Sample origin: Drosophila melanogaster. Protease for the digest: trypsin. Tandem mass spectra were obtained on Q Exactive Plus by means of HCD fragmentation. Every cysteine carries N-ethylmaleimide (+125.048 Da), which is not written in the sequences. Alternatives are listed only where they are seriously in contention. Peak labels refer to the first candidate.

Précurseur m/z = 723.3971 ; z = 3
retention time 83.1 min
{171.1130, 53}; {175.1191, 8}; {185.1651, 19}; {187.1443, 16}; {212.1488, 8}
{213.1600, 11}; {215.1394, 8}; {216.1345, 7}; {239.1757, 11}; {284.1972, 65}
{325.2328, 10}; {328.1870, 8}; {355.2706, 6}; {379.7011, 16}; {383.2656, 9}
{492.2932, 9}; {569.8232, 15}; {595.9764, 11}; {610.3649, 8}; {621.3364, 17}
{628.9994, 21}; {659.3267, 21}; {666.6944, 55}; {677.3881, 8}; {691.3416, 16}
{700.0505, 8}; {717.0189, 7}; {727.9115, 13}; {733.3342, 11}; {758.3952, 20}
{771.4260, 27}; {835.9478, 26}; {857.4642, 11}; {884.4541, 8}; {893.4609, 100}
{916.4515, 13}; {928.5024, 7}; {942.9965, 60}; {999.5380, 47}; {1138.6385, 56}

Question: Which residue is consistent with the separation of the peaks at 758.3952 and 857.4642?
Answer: Difference 99.0690, in line with valine (V) (residue mass 99.0684).

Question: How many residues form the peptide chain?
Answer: It has 20 residues.

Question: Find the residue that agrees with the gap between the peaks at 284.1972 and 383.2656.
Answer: It works out to 99.0684, which fits valine (V) (residue mass 99.0684).

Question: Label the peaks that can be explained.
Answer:
y1 175.1191
y4 492.2932
y5 621.3364
y6 758.3952
y6(2+) 379.7011
y7 857.4642
y8 928.5024
y10 1138.6385
y10(2+) 569.8232
y12(2+) 677.3881
y13(2+) 727.9115
y14(2+) 771.4260
y15(2+) 835.9478
y16(2+) 893.4609
y17(2+) 942.9965
y17(3+) 628.9994
y18(2+) 999.5380
y18(3+) 666.6944
b2 171.1130
b3 284.1972
b4 383.2656
y16-H2O(2+) 884.4541
a4 355.2706
int. VL-CO 185.1651
int. VL 213.1600
int. SK 216.1345
int. LVD 328.1870

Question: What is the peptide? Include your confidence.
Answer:
1) AVLVDESTSKPLAVHQ[Deamidated]AFVR, firm